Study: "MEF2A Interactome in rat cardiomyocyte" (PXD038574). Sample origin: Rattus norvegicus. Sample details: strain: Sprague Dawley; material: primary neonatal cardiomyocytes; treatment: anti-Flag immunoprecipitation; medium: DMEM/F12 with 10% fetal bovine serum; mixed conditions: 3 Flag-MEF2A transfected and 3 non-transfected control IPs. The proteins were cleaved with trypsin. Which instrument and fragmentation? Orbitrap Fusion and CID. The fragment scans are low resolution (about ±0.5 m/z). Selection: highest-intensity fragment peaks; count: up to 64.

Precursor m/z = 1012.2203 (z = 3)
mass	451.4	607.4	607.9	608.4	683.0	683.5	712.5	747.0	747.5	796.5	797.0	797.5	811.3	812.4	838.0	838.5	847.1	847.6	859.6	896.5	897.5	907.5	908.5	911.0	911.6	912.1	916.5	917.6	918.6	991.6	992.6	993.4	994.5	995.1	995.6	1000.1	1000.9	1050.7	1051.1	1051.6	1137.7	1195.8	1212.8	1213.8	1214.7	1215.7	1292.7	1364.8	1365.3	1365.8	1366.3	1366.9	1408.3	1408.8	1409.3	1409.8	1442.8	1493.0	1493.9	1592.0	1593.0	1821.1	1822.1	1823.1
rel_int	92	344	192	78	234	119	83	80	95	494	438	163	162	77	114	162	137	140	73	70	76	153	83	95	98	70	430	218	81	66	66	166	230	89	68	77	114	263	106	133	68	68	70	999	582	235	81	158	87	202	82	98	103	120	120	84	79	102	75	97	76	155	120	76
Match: [iTRAQ8plex]-LLDFGSLSNLQVTQPTVGM[Oxidation]NFK[iTRAQ8plex] at M+1
Conf.: 80%
Other contenders: something else, 20%
What each peak is:
451.4: y1
607.4: y8(2+)
683.0: b10(2+)
712.5: y3
747.0: b11(2+)
796.5: b12(2+)
838.0: b13-H2O(2+)
847.1: b13(2+)
859.6: y4
911.0: b14(2+)
916.5: y5
917.6: y5 13C
992.6: y15(2+)
1050.7: b7
1137.7: b8
1195.8: y8-H2O
1213.8: y8
1214.7: y8 13C
1364.8: b10
1442.8: y10
1493.0: b11
1493.9: b11 13C
1592.0: b12
1593.0: b12 13C
1821.1: b14
1822.1: b14 13C